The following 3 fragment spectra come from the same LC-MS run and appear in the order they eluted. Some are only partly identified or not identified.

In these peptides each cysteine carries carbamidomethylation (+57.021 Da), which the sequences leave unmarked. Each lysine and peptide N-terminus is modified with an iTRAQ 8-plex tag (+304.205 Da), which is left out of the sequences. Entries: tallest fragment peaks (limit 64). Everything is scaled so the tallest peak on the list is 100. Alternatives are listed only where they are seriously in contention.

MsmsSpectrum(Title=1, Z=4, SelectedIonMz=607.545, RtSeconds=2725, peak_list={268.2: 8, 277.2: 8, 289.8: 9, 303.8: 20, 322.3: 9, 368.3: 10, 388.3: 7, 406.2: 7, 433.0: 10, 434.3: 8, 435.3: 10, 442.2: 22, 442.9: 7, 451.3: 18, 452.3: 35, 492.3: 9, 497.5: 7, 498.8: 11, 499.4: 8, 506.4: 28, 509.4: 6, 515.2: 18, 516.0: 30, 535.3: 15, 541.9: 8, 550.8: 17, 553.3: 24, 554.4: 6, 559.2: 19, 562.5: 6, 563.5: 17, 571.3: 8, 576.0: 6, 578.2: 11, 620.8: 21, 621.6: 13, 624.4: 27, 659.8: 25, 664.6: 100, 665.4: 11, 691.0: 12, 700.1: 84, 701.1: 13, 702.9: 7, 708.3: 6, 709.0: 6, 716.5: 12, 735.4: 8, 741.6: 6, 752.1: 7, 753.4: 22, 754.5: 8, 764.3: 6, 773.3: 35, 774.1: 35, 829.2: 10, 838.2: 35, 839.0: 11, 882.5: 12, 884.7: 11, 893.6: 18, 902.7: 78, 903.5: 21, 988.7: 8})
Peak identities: -
ID: none found
Precursor neutral mass: 2426.151 Da

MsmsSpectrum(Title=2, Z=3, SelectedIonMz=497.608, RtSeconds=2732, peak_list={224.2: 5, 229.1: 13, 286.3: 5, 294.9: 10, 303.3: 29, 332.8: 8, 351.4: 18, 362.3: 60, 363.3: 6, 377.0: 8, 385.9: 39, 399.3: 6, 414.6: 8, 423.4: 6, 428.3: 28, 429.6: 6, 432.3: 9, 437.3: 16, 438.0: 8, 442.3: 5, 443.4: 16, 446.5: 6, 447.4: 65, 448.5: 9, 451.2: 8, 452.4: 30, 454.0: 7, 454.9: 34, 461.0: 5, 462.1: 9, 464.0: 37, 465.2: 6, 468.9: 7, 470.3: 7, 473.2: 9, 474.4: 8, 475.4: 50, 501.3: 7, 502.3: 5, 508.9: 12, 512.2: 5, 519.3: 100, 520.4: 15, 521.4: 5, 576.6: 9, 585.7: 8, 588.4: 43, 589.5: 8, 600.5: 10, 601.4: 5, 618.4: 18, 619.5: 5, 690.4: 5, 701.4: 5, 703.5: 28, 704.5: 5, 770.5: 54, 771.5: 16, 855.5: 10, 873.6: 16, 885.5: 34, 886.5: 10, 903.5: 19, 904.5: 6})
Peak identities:
303.3  y2
432.3  y3
519.3  y4
618.4  y5
701.4  y6
351.4  y6++
903.5  y8
452.4  y8++
508.9  y9++
362.3  b1
475.4  b2
588.4  b3
703.5  b4
873.6  b6
437.3  b6++
286.3  y2-NH3
501.3  y4-H2O
443.4  y8-H2O++
428.3  b6-H2O++
447.4  a2
363.3  b1 isotope
520.4  y4 isotope
589.5  b3 isotope
619.5  y5 isotope
704.5  b4 isotope
904.5  y8 isotope
ID: GIIDST(-h2o)VSEQR (leaning, 75%) or GIIDS(-h2o)TVSEQR (doubtful, 15%)
The site of the modification is ambiguous.
Precursor neutral mass: 1489.802 Da

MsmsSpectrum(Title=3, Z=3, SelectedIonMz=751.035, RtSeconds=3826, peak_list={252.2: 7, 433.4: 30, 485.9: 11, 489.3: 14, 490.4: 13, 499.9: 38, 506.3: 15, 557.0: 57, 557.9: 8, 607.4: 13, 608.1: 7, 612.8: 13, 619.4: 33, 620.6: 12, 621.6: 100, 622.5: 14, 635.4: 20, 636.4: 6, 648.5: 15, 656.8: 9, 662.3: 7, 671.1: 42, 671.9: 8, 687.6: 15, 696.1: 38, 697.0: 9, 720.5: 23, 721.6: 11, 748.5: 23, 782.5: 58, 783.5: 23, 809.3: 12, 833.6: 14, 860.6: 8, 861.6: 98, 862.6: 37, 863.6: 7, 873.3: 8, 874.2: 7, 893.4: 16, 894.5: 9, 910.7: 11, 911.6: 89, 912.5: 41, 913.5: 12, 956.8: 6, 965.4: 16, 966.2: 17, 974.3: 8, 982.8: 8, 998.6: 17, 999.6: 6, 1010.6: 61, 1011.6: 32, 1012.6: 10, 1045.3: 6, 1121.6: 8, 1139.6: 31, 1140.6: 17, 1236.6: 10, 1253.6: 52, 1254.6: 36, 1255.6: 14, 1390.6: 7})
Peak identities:
506.3  y3
635.4  y4
782.5  y5
911.6  y6
1010.6  y7
1139.6  y8
1253.6  y9
1390.6  y10
696.1  y10++
607.4  y14+++
433.4  b1
619.4  b3
748.5  b4
861.6  b5
998.6  b6
499.9  b6++
557.0  b7++
621.6  b8++
671.1  b9++
809.3  b11++
982.8  b13++
489.3  y3-NH3
893.4  y6-H2O
1121.6  y8-H2O
720.5  a4
833.6  a5
620.6  b3 isotope
636.4  y4 isotope
783.5  y5 isotope
862.6  b5 isotope
912.5  y6 isotope
999.6  b6 isotope
1011.6  y7 isotope
1140.6  y8 isotope
1254.6  y9 isotope
ID: QGEEIHNEVEFEW(diox)LR (fairly confident, 85%) or none of these (doubtful, 15%)
Modifications: dioxidation on W13 | Calculated mass: 2250.0860 Da | Precursor neutral mass: 2250.083 Da | Order not shown by the fragments: G2-E3, L14-R15

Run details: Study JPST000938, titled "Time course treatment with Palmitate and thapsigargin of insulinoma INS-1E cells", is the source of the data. Sample from Rattus rattus. The protease used was trypsin. The spectra come from LTQ Orbitrap Velos, and fragmentation was by CID. Low-resolution MS/MS; allow 0.5 m/z on fragment masses.